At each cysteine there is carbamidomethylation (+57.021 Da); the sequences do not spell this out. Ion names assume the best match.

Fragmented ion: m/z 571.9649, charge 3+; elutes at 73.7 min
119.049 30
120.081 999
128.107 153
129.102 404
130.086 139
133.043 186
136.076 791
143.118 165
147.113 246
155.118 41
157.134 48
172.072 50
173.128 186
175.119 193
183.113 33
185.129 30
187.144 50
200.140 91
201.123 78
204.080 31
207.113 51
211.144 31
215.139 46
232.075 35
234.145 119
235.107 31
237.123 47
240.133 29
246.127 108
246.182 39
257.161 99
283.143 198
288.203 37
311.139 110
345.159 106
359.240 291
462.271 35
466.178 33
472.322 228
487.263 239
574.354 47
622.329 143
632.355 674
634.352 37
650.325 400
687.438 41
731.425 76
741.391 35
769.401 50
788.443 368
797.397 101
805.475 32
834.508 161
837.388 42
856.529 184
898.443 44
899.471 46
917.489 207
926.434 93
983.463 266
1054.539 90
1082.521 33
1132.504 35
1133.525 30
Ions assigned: 175.119 = y1 +R | 288.203 = y2 +I | 359.240 = y3 +A | 472.322 = y4 +I | 632.355 = y5 +C | 731.425 = y6 +V | 788.443 = y7 +G | 917.489 = y8 +E | 487.263 = b4 | 650.325 = b5 +Y | 797.397 = b6 +F | 926.434 = b7 +E | 983.463 = b8 +G | 1082.521 = b9 +V | 899.471 = y8-H2O | 622.329 = a5 | 769.401 = a6 | 898.443 = a7 | 157.134 = internal IA-CO | 185.129 = internal IA | 283.143 = internal YF-CO | 311.139 = internal YF | 345.159 = internal CIA | 120.081 = Imm-F | 133.043 = Imm-C(cam) | 136.076 = Imm-Y
Candidate peptides:
1. TRTQYFEGVCIAIR [0.99]
Mods: only the fixed ones
Mass error: +3.5 ppm
Share of listed intensity explained: 66%
Cleavages seen: 10 of 13
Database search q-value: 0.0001
Source protein: Large ribosomal subunit protein bL19 (rplS, P56044)
Organism: Helicobacter pylori
Observed mass: 1712.873 Da

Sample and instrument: Conditions of this sample: organism: Helicobacter pylori. The protein sample was treated with trypsin for digestion.